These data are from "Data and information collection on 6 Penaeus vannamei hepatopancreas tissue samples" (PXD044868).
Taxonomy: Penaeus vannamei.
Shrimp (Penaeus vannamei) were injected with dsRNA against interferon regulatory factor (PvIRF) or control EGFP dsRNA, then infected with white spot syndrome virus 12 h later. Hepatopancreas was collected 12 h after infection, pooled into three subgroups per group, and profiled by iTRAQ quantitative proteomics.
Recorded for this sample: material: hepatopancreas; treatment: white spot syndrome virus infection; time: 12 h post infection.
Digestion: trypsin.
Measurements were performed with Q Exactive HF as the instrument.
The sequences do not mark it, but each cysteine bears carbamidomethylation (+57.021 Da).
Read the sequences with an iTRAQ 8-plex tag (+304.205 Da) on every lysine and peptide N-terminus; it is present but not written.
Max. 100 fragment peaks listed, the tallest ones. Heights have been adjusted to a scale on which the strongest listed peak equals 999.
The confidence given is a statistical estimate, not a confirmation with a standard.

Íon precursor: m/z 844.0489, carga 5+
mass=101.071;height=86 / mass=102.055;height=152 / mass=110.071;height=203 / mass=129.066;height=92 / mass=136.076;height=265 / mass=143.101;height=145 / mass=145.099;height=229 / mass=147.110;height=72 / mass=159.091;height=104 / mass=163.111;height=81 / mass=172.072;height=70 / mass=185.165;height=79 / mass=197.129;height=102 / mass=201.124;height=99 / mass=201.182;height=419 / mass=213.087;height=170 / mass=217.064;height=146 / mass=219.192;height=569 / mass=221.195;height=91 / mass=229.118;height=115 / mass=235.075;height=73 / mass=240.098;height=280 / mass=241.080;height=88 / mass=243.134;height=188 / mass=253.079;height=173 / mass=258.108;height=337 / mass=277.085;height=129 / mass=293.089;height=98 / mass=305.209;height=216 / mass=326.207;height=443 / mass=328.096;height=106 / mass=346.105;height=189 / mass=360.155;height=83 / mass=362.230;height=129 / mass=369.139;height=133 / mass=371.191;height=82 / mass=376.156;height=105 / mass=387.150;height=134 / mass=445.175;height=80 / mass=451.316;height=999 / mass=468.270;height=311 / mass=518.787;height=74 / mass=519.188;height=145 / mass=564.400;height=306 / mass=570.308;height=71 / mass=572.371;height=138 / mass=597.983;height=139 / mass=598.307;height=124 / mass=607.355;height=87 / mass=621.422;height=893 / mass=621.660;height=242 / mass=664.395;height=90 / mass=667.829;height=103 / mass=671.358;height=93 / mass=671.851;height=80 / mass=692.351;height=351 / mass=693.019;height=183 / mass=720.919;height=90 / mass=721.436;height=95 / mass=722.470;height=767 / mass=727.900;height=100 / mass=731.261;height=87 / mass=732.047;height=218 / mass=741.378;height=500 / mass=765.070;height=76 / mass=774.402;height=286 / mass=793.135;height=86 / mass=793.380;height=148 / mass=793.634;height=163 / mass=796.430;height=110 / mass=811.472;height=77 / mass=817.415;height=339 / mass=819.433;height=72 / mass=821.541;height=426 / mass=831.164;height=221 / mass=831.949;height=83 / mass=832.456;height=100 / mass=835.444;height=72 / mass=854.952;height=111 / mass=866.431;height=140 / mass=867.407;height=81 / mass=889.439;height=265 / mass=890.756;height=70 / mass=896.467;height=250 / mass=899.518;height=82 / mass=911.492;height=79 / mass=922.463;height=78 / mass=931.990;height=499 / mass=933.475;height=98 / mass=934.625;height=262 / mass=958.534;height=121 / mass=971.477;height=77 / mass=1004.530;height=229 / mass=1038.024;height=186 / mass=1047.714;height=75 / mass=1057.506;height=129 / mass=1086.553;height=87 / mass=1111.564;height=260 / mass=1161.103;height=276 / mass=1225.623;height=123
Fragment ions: 451.316 (y1 +K) | 564.400 (y2 +I) | 621.422 (y3 +G) | 722.470 (y4 +T) | 821.541 (y5 +V) | 934.625 (y6 +L) | 1047.714 (y7 +I) | 362.230 (b1 +G) | 572.371 (b3 +PI) | 899.518 (b6 +PTE) | 518.787 (b7^2 +H) | 671.358 (b10^2 +FSA) | 727.900 (b11^2 +I) | 796.430 (b12^2 +H) | 831.949 (b13^2 +A) | 896.467 (b14^2 +E) | 597.983 (b14^3) | 931.990 (b15^2 +A) | 621.660 (b15^3) | 1038.024 (b17^2 +PD) | 692.351 (b17^3) | 1111.564 (b18^2 +F) | 741.378 (b18^3) | 1161.103 (b19^2 +V) | 774.402 (b19^3) | 1225.623 (b20^2 +E) | 817.415 (b20^3) | 866.431 (b21^3 +M(ox)) | 971.477 (b24^3 +SVE) | 201.124 (internal-VT) | 213.087 (internal-PD) | 217.064 (internal-M(ox)S-H2O) | 229.118 (internal-VE) | 235.075 (internal-M(ox)S) | 240.098 (internal-EQ-H2O) | 243.134 (internal-EI) | 258.108 (internal-EQ) | 277.085 (internal-EM(ox)) | 360.155 (internal-PDF) | 369.139 (internal-EQE-H2O) | 371.191 (internal-QEI) | 376.156 (internal-VEM(ox)) | 387.150 (internal-EQE) | 101.071 (Imm-Q) | 102.055 (Imm-E) | 110.071 (Imm-H) | 832.456 (b13^2 13C)
Peptide call: GPIPTEHFSAIHAEAPDFVEM(ox)SVEQEILVTGIK [0.99]
Formula: C176[13C]14H299N45[15N]2O58S | Monoisotopic mass: 4215.2023 Da | Observed mass: 4215.208 Da | Order not shown by the fragments: P2-I3, P4-E6, F8-A10, P16-D17, S22-E24, Q25-E26